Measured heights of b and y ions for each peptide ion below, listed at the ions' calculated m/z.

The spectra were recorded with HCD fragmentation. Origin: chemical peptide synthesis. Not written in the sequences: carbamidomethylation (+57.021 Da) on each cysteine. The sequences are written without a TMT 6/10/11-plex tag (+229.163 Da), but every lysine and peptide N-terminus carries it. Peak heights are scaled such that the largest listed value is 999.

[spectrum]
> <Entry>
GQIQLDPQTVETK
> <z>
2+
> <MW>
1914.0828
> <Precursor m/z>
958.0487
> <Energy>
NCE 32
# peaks
1) 287.192 = 70 = b1
2) 376.276 = 170 = y1
3) 415.250 = 240 = b2
4) 477.323 = 200 = y2
5) 528.334 = 160 = b3
6) 606.366 = 170 = y3
7) 656.393 = 270 = b4
8) 705.434 = 70 = y4
9) 769.477 = 140 = b5
10) 806.482 = 90 = y5
11) 884.504 = 999 = b6
12) 934.541 = 20 = y6
13) 981.557 = 10 = b7
14) 1031.593 = 889 = y7
15) 1109.615 = 40 = b8
16) 1146.620 = 130 = y8
17) 1210.663 = 20 = b9
18) 1259.704 = 70 = y9
19) 1309.731 = 30 = b10
20) 1387.763 = 70 = y10
21) 1438.774 = 40 = b11
22) 1500.847 = 30 = y11
23) 1539.822 = 20 = b12

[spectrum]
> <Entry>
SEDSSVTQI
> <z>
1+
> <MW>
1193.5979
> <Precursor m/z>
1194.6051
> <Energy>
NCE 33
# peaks
1) 260.160 = 30 = y2
2) 317.202 = 140 = b1
3) 361.208 = 20 = y3
4) 446.245 = 230 = b2
5) 561.272 = 999 = b3
6) 648.304 = 320 = b4
7) 735.336 = 979 = b5
8) 834.404 = 819 = b6
9) 935.452 = 470 = b7
10) 1063.510 = 370 = b8

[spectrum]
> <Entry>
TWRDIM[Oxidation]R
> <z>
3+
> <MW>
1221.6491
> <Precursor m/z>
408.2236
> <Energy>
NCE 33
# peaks
1) 175.119 = 360 = y1
2) 322.154 = 60 = y2
3) 331.218 = 200 = b1
4) 337.203 = 270 = b3(2+)
5) 394.716 = 999 = b4(2+)
6) 435.238 = 60 = y3
7) 451.258 = 270 = b5(2+)
8) 517.297 = 220 = b2
9) 524.776 = 90 = b6(2+)

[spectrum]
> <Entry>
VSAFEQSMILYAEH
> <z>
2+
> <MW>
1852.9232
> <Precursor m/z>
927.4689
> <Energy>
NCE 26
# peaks
1) 156.077 = 999 = y1
2) 285.119 = 333 = y2
3) 329.239 = 143 = b1
4) 356.156 = 476 = y3
5) 487.308 = 95 = b3
6) 519.220 = 380 = y4
7) 546.263 = 285 = y9(2+)
8) 632.304 = 238 = y5
9) 634.376 = 48 = b4
10) 745.388 = 48 = y6
11) 763.419 = 95 = b5
12) 891.477 = 143 = b6
13) 978.509 = 143 = b7
14) 1091.519 = 48 = y9
15) 1109.550 = 238 = b8
16) 1222.634 = 285 = b9
17) 1335.718 = 285 = b10
18) 1498.781 = 143 = b11
19) 1569.818 = 95 = b12
20) 1698.861 = 95 = b13

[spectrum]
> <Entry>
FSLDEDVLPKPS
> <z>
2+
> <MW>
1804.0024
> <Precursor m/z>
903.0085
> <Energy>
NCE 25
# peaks
1) 203.103 = 20 = y2
2) 377.239 = 110 = b1
3) 464.271 = 60 = b2
4) 560.361 = 20 = y3
5) 577.355 = 70 = b3
6) 657.413 = 739 = y4
7) 692.382 = 290 = b4
8) 770.497 = 140 = y5
9) 801.961 = 999 = b10(2+)
10) 821.424 = 80 = b5
11) 850.487 = 30 = b11(2+)
12) 869.566 = 190 = y6
13) 936.451 = 260 = b6
14) 984.593 = 50 = y7
15) 1035.520 = 150 = b7
16) 1113.635 = 110 = y8
17) 1148.604 = 310 = b8
18) 1228.662 = 20 = y9
19) 1428.778 = 20 = y11

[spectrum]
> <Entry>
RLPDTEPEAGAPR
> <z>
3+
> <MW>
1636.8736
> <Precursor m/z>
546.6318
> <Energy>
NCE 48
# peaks
1) 175.119 = 491 = y1
2) 193.639 = 650 = b1(2+)
3) 250.181 = 63 = b2(2+)
4) 272.172 = 333 = y2
5) 298.708 = 111 = b3(2+)
6) 343.209 = 63 = y3
7) 356.221 = 999 = b4(2+)
8) 386.271 = 349 = b1
9) 400.230 = 222 = y4
10) 406.745 = 79 = b5(2+)
11) 471.267 = 777 = y5
12) 499.355 = 32 = b2
13) 519.793 = 95 = b7(2+)
14) 584.314 = 95 = b8(2+)
15) 596.408 = 63 = b3
16) 600.310 = 270 = y6
17) 697.363 = 317 = y7
18) 711.435 = 270 = b4
19) 812.483 = 32 = b5
20) 826.405 = 16 = y8
21) 927.453 = 32 = y9
22) 941.525 = 63 = b6